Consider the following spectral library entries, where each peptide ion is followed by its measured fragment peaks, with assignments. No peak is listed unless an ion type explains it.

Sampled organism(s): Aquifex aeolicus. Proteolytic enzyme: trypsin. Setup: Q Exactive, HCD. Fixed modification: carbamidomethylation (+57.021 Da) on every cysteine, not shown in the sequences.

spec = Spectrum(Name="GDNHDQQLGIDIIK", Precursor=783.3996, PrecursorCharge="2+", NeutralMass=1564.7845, mz_values=[171.11,201.12,229.12,242.18,252.11,260.20,286.14,373.28,396.16,399.22,424.16,483.20,488.31,522.16,539.18,539.75,588.75,597.26,640.35,650.22,658.41,667.24,688.86,697.37,771.49,774.39,774.89,778.28,795.30,882.53,891.36,899.56,908.38,965.41,1010.59,1027.61,1050.49,1061.46,1078.49,1142.64,1175.51,1176.50,1193.52,1289.57,1306.60], intensity_values=[11,14,14,12,11,88,29,42,48,25,32,25,40,10,57,9,11,37,43,9,44,33,13,32,29,17,48,13,60,11,14,17,56,35,17,20,7,13,30,50,10,22,100,7,50], annotation=["int LG","int ID-CO","int ID","y2-H2O","int NH","y2","int GID","y3","a4","int LGID","b4","b9 2+","y4","b5-NH3","b5","b10 2+","b11-NH3 2+","b11 2+","y11 2+","b6-NH3","y6","b6","y12-NH3 2+","y12 2+","y7","parent-H2O 2+","parent-NH3 2+","b7-NH3","b7","y8-NH3","b8-NH3","y8","b8","b9","y9-NH3","y9","a10","b10-NH3","b10","y10","b11-H2O","b11-NH3","b11","b12-NH3","b12"])
Conf.: 0.99